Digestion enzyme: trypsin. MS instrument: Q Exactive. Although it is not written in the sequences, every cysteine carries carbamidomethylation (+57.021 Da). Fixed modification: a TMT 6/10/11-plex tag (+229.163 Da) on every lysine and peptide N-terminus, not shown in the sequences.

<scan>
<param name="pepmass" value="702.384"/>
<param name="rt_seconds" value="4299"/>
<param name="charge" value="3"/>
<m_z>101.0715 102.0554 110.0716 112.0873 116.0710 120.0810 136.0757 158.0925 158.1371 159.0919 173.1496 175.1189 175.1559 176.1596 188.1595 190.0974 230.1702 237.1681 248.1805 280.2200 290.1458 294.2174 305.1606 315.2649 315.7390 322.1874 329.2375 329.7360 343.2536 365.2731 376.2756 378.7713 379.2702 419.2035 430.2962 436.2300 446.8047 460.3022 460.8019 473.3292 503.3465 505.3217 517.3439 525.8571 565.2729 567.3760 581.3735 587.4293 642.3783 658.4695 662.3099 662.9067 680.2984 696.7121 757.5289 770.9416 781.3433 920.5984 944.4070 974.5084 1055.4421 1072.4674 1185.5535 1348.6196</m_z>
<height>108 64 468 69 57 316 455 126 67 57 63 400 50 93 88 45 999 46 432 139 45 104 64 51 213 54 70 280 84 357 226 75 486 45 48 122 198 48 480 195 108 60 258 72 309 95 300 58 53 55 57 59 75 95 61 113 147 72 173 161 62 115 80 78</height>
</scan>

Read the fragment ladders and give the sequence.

For the precursor at m/z 702.384 in charge state 3+, the neutral mass is 2104.130 Da.

Reading the y ions from the C-terminus, with water plus a proton (19.018) as the start:
y1 175.1189: +156.1011 = R
y2 322.1874: +147.0685 = F
y3 436.2300: +114.0426 = N
y4 565.2729: +129.0429 = E
y5 680.2984: +115.0255 = D
y6 781.3433: +101.0449 = T
y7 944.4070: +163.0637 = Y
y8 1072.4674: +128.0604 = Q
y9 1185.5535: +113.0861 = L/I
y10 1348.6196: +163.0661 = Y
Gap from the last y ion to MH+: 756.52 = an unresolved gap

b series from the N-terminal end, starting value H+ (1.007):
b1 587.4293: +586.4220 = K(+229.16) with the terminal +229.16
b2 658.4695: +71.0402 = A
b3 757.5289: +99.0594 = V
b4 920.5984: +163.0695 = Y

So the match is KAVYLQYTDENFR, and its mass works out to 2104.136 Da. Telling L from I takes more than these masses.

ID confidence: confident
Fragment assignments: 175.1189: y1, 322.1874: y2, 436.2300: y3, 565.2729: y4, 680.2984: y5, 781.3433: y6, 944.4070: y7, 1072.4674: y8, 1185.5535: y9, 1348.6196: y10, 587.4293: b1, 294.2174: b1++, 658.4695: b2, 329.7360: b2++, 757.5289: b3, 379.2702: b3++, 920.5984: b4, 460.8019: b4++, 517.3439: b5++, 581.3735: b6++, 662.9067: b7++, 770.9416: b9++, 158.0925: y1-NH3, 305.1606: y2-NH3, 419.2035: y3-NH3, 1055.4421: y8-NH3, 696.7121: precursor-NH3+++, 101.0715: Q immonium, 102.0554: E immonium, 112.0873: R-NH3 immonium, 120.0810: F immonium, 136.0757: Y immonium, 230.1702: cleaved tag